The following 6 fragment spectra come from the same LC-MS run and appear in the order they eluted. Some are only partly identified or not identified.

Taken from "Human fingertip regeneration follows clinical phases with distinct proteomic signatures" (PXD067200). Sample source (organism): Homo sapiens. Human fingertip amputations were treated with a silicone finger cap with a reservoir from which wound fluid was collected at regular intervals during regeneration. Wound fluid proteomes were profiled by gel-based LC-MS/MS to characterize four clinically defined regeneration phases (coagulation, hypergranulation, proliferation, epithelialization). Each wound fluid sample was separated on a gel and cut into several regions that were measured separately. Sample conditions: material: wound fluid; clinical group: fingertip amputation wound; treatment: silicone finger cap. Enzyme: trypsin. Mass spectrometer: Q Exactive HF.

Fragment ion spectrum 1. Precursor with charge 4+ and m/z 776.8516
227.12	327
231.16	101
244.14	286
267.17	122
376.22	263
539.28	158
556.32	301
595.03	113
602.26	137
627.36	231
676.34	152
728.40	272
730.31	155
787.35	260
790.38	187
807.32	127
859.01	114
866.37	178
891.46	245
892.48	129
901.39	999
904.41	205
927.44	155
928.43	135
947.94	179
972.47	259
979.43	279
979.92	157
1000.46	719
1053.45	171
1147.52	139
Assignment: (carb)-SRWQEGNVFSC(cam)SVM(ox)HEALHNHYTQK
Match probability: 30%
Other possibilities: other (70%)
Assignments: 901.39 = b7 | 1000.46 = b8 | 979.43 = y16(2+) | 376.22 = y3 | 787.35 = b6 | 790.38 = y6 | 539.28 = y4 | 730.31 = b5 | 927.44 = y7 | 676.34 = y5 | 1147.52 = b9

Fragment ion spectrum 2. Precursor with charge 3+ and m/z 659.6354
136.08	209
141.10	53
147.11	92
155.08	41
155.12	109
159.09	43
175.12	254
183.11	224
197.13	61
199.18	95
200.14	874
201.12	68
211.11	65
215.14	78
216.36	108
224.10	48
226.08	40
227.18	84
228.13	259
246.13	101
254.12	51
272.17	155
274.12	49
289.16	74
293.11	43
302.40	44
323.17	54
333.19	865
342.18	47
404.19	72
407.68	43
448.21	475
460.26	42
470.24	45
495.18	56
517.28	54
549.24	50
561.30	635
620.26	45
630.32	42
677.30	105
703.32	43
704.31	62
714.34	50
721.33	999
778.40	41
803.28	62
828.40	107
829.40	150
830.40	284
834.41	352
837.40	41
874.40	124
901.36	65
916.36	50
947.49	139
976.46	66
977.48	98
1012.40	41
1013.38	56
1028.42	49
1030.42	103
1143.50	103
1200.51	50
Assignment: NLNEKDYELLC(cam)LDGTR, carrying an aluminium ion in place of three protons (+23.958 Da) at an undetermined site
Match probability: 90%
Other possibilities: none
Protein's organism: Homo sapiens
Assignments: 721.33 = y6 | 200.14 = a2 | 333.19 = y3 | 561.30 = y5 | 448.21 = y4 | 834.41 = y7 | 228.13 = b2 | 175.12 = y1 | 136.08 = imm Y | 947.49 = y8 | 1143.50 = b9 | 246.13 = internal LC(cam)-CO | 199.18 = internal LL-CO | 227.18 = internal LL | 211.11 = b2-NH3 | 901.36 = b7 | 1013.38 = b8-NH3 | 495.18 = b4 | 274.12 = internal LC(cam) | 342.18 = b3 | 703.32 = y6-H2O | 1012.40 = b8-H2O

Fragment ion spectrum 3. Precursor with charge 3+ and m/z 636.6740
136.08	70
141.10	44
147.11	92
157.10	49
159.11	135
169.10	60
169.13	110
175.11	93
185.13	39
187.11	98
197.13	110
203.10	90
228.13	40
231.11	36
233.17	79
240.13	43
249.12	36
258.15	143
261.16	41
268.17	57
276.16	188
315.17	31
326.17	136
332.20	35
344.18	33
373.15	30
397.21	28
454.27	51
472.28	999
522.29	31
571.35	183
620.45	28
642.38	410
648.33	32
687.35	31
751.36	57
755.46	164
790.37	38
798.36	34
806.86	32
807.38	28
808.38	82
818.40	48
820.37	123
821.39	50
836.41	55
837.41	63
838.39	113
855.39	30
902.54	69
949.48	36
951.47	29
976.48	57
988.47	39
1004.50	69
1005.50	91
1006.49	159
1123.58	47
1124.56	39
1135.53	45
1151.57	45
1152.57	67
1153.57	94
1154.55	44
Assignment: VSVQLEASPAFLAVPVEK and an aluminium ion in place of three protons (+23.958 Da), position not fixed by the fragments
Match probability: 90%
Other possibilities: none
Protein's organism: Homo sapiens
Assignments: 472.28 = y4 | 642.38 = y6 | 276.16 = y2 | 571.35 = y5 | 755.46 = y7 | 1006.49 = b10 | 258.15 = y2-H2O | 326.17 = internal PVE | 159.11 = a2 | 820.37 = b8-H2O | 838.39 = b8 | 169.13 = internal VP-CO | 197.13 = internal VP | 187.11 = b2 | 1153.57 = b11 | 147.11 = y1 | 233.17 = internal FL-CO | 902.54 = y8 | 169.10 = b2-H2O | 268.17 = b3-H2O | 751.36 = b7 | 454.27 = y4-H2O | 1135.53 = b11-H2O | 261.16 = internal FL | 228.13 = internal VQ | 988.47 = b10-H2O | 185.13 = internal LA | 332.20 = internal AFL | 315.17 = internal SVQ | 397.21 = b4-NH3

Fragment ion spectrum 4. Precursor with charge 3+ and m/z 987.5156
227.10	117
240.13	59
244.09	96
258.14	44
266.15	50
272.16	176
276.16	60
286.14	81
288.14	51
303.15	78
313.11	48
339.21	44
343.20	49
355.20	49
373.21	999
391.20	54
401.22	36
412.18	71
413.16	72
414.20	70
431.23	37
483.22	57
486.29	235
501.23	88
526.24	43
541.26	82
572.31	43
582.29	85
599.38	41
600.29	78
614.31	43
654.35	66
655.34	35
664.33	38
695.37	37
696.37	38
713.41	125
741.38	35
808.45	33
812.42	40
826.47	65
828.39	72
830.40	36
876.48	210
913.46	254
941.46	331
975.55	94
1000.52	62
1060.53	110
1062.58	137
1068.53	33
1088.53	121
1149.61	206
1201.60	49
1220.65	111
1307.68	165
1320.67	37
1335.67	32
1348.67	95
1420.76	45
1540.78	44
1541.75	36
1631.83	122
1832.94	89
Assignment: AVDQSVLLMK(carb)PDAELSASSVYNLLPEK
Match probability: 90%
Other possibilities: none
Mods: carbamylation on K10
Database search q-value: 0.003
Protein's organism: Homo sapiens
Assignments: 373.21 = y3 | 941.46 = b18-NH3(2+) | 486.29 = y4 | 876.48 = y7 | 1149.61 = y10 | 272.16 = internal LSA | 1307.68 = y12 | 1062.58 = y9 | 713.41 = y6 | 227.10 = internal PE | 1220.65 = y11 | 244.09 = internal DQ | 975.55 = y8 | 1832.94 = y17 | 501.23 = b5 | 582.29 = b6-H2O | 286.14 = b3 | 600.29 = b6 | 303.15 = internal MK(carb) | 413.16 = internal PDAE | 414.20 = b4 | 654.35 = y12(2+) | 826.47 = b8 | 276.16 = y2 | 483.22 = b5-H2O | 391.20 = internal YNL | 355.20 = y3-H2O | 1420.76 = y13 | 1540.78 = b14 | 258.14 = a3 | 599.38 = y5 | 696.37 = b7-NH3 | 695.37 = b7-H2O | 808.45 = b8-H2O

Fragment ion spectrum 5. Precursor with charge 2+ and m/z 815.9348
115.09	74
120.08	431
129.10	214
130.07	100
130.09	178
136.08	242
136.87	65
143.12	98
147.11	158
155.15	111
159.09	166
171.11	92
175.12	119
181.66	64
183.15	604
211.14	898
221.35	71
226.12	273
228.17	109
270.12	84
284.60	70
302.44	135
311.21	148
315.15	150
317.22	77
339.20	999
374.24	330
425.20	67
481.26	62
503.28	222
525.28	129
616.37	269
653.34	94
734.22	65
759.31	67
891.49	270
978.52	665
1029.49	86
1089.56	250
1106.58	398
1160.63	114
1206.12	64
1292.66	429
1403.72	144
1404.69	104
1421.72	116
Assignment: (+26)-IAQWQSFQLEGGLK
Match probability: 85%
Other possibilities: other (15%)
Mods: an acetaldehyde adduct on the N-terminus
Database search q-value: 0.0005
Protein's organism: Homo sapiens
Assignments: 339.20 = b3 | 211.14 = b2 | 978.52 = y9 | 183.15 = a2 | 120.08 = imm F | 1292.66 = y11 | 1106.58 = y10 | 374.24 = y4 | 891.49 = y8 | 616.37 = y6 | 1089.56 = y10-NH3 | 503.28 = y5 | 129.10 = y1-H2O | 130.09 = y1-NH3 | 159.09 = imm W | 147.11 = y1 | 315.15 = internal QW | 311.21 = a3 | 525.28 = b4 | 143.12 = internal GL-CO | 653.34 = b5 | 171.11 = internal GL | 317.22 = y3

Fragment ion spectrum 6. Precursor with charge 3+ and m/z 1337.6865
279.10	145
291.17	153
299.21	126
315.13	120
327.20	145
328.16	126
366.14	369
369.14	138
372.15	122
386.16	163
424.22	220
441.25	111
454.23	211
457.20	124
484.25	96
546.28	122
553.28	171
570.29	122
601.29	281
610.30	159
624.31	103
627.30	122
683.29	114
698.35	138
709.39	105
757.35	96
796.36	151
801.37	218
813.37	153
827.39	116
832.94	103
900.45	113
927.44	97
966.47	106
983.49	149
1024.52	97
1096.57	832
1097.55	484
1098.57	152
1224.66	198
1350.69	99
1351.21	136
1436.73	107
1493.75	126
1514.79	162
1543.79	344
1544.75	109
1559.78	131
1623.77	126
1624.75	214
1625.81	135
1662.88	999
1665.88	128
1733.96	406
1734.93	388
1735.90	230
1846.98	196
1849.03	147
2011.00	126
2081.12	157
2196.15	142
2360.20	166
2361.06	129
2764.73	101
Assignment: AIAANE(cam)ADAVTLDAGLVYDAYLAPNNLKPVVAEFYGSK
Match probability: 25%
Other possibilities: AIAANEAD(cam)AVTLDAGLVYDAYLAPNNLKPVVAEFYGSK (10%); other (65%)
Localization is not certain.
Assignments for the first candidate: 1662.88 = y15 | 1096.57 = y10 | 601.29 = y5 | 424.22 = b5-NH3 | 801.37 = y7 | 454.23 = y4 | 1224.66 = y11 | 1846.98 = y17 | 1514.79 = y28(2+) | 2081.12 = y19 | 813.37 = b8 | 291.17 = y3 | 1098.57 = y20(2+) | 796.36 = b8-NH3 | 983.49 = b10 | 279.10 = internal YD | 327.20 = b4 | 2196.15 = y20 | 698.35 = b7 | 299.21 = a4 | 627.30 = b6 | 372.15 = internal ANE(cam) | 900.45 = y8 | 441.25 = b5 | 966.47 = b10-NH3